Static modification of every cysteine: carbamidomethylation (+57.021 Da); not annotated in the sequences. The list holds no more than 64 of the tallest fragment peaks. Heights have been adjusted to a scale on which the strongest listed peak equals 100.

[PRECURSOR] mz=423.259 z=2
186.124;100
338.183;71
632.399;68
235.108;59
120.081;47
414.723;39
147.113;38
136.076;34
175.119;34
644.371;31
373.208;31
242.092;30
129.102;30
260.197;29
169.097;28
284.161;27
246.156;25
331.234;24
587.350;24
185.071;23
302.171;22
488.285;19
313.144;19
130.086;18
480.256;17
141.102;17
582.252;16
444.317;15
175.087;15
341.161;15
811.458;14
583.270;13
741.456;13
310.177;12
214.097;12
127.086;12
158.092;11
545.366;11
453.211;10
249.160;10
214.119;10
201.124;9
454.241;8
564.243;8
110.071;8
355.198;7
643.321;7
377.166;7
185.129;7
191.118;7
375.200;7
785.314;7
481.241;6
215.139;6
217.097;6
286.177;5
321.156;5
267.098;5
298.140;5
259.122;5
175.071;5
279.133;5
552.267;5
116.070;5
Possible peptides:
1. NVSTLALK [99%]
Modifications: none; Explained intensity: 35%; Bonds covered: 6 of 7; From protein: Proteasome inhibitor PI31 subunit (g.22732, A0A1B6H0N6); Residues: 104-111; Neutral mass: 844.503 Da; Order not shown by the fragments: N1-V2
Assignments: 129.10 y1-H2O, 130.09 y1-NH3, 147.11 y1, 186.12 a2, 214.12 b2, 260.20 y2, 284.16 int. STL-H2O, 286.18 int. TLA, 302.17 int. STL, 331.23 y3, 373.21 int. STLA, 444.32 y4, 545.37 y5, 632.40 y6

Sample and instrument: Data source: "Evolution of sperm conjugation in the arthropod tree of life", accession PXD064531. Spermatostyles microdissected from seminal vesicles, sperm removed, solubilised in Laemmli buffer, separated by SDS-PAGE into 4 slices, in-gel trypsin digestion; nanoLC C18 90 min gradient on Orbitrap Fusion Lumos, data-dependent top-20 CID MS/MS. The sample: organism: Cuerna striata; material: spermatostyles (pooled from several males); extract: SDS-PAGE gel slice, in-gel tryptic digest; fraction: gel slice 4. Digested with trypsin. Spectra were acquired on Orbitrap Fusion Lumos.